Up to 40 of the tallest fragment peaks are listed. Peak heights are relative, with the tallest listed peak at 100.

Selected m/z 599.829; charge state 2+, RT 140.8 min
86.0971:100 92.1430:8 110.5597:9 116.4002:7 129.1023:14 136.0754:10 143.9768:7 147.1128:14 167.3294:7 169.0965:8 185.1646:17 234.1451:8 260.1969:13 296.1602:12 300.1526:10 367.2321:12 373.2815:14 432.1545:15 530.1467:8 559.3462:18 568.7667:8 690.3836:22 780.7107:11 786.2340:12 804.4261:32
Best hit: [Gln->pyro-Glu]-QALVNMGEILK
Chance of being right: 99%
PTMs: cyclisation to pyroglutamate on the N-terminus; Formula: C53H91N13O16S; Monoisotopic mass: 1197.6427 Da; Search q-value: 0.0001; Protein match: 2-iminobutanoate/2-iminopropanoate deaminase (RIDA, A0A671VBT4); Neutral mass: 1197.643 Da
Fragment matches: 147.1128 y1, 260.1969 y2, 373.2815 y3, 559.3462 y5, 690.3836 y6, 804.4261 y7, 296.1602 b3, 129.1023 y1-H2O, 432.1545 internal NMGE, 86.0971 imm. L/I

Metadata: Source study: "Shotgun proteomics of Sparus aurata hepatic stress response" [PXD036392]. The origin of the sample is Sparus aurata. Sample details: material: liver; trial: hypoxia; time: 48 h. Peptides were generated by digestion with trypsin. Spectra were acquired on Q Exactive.